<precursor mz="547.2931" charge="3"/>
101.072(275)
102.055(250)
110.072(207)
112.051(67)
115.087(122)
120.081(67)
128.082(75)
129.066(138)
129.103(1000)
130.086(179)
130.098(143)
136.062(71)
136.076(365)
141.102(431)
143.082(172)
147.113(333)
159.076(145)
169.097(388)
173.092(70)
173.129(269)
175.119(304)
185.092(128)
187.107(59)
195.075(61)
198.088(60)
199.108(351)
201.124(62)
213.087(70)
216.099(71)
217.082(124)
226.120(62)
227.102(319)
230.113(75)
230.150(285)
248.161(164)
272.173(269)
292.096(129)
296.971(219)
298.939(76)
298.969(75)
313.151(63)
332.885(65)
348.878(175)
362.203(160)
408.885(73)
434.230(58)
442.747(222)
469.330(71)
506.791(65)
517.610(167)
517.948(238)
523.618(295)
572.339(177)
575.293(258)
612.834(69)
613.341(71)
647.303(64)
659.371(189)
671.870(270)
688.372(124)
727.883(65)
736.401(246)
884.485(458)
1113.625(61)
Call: APETQTKPQSPINTK
Assignment confidence: near certain, 99%
Chemical formula: C70H118N20O25
Calculated mass: 1638.8577 Da
Precursor mass error: -0.1 ppm
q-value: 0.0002
Measured neutral mass: 1638.857 Da
Order not shown by the fragments: T4-Q5, P8-Q9, P11-I12
What each peak is: 101.072 Q immonium, 102.055 E immonium, 129.103 y1-18, 130.086 y1-17, 141.102 a2, 147.113 y1, 169.097 b2, 173.092 y3-17^2, 230.150 y2-18, 248.161 y2, 313.151 PQS internal, 362.203 y3, 434.230 y8-17^2, 442.747 y8^2, 506.791 y9^2, 523.618 y14^3, 572.339 y5, 612.834 y11-17^2, 659.371 y6, 671.870 y12^2, 727.883 y13-17^2, 884.485 y8, 1113.625 y10

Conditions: Species of origin: Drosophila melanogaster. Enzyme: trypsin. The mass spectrometer used was Q Exactive, with HCD as the fragmentation method.